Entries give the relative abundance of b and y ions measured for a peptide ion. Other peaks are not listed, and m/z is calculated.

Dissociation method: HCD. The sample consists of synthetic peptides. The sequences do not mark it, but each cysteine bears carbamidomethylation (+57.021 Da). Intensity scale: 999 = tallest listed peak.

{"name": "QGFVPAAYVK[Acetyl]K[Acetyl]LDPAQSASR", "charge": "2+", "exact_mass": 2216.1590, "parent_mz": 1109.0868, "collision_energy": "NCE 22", "ms2": [[175.12, 50, "y1"], [186.09, 10, "b2"], [262.15, 70, "y2"], [333.16, 380, "b3"], [420.22, 180, "y4"], [432.22, 500, "b4"], [529.28, 10, "b5"], [548.28, 70, "y5"], [600.31, 70, "b6"], [671.35, 170, "b7"], [716.37, 999, "y7"], [831.40, 569, "y8"], [834.41, 130, "b8"], [893.48, 999, "y16^2"], [933.48, 140, "b9"], [943.01, 150, "y17^2"], [944.48, 340, "y9"], [1103.59, 130, "b10"], [1114.59, 300, "y10"], [1273.69, 110, "b11"], [1284.69, 310, "y11"], [1383.76, 180, "y12"], [1386.78, 160, "b12"], [1501.80, 200, "b13"], [1546.82, 170, "y13"], [1617.86, 90, "y14"], [1688.90, 20, "y15"], [1785.95, 420, "y16"]]}

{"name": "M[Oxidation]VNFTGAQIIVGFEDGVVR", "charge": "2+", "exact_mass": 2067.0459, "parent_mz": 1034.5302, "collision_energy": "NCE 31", "ms2": [[175.12, 170, "y1"], [247.11, 420, "b2"], [274.19, 60, "y2"], [361.15, 450, "b3"], [430.28, 709, "y4"], [508.22, 170, "b4"], [545.30, 160, "y5"], [609.27, 80, "b5"], [666.29, 50, "b6"], [674.35, 120, "y6"], [737.33, 80, "b7"], [821.42, 130, "y7"], [865.39, 90, "b8"], [878.44, 999, "y8"], [977.51, 779, "y9"], [1090.59, 839, "y10"], [1203.67, 539, "y11"], [1331.73, 400, "y12"], [1402.77, 200, "y13"], [1459.79, 779, "y14"], [1560.84, 480, "y15"], [1707.91, 150, "y16"], [1821.95, 90, "y17"]]}

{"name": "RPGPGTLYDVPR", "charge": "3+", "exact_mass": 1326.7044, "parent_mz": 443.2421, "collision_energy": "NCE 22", "ms2": [[175.12, 20, "y1"], [243.64, 10, "y4^2"], [254.16, 140, "b2"], [272.17, 200, "y2"], [283.66, 70, "b6^2"], [311.18, 10, "b3"], [325.17, 390, "y5^2"], [340.20, 220, "b7^2"], [371.24, 300, "y3"], [381.71, 60, "y6^2"], [408.24, 20, "b4"], [421.73, 160, "b8^2"], [465.26, 60, "b5"], [479.24, 80, "b9^2"], [486.27, 859, "y4"], [528.78, 40, "b10^2"], [537.78, 20, "y10^2"], [566.30, 559, "b6"], [649.33, 999, "y5"], [679.39, 589, "b7"], [762.41, 70, "y6"], [842.45, 20, "b8"], [957.48, 30, "b9"]]}

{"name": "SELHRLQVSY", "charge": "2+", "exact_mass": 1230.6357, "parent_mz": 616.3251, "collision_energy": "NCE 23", "ms2": [[182.08, 90, "y1"], [217.08, 160, "b2"], [269.11, 250, "y2"], [330.17, 40, "b3"], [368.18, 100, "y3"], [432.74, 500, "b7^2"], [451.75, 160, "y7^2"], [467.22, 90, "b4"], [482.27, 999, "b8^2"], [496.24, 40, "y4"], [508.29, 350, "y8^2"], [525.79, 849, "b9^2"], [572.81, 30, "y9^2"], [609.32, 30, "y5"], [623.33, 90, "b5"], [736.41, 70, "b6"], [765.43, 110, "y6"], [864.47, 150, "b7"], [902.48, 120, "y7"], [963.54, 110, "b8"], [1015.57, 60, "y8"], [1050.57, 20, "b9"]]}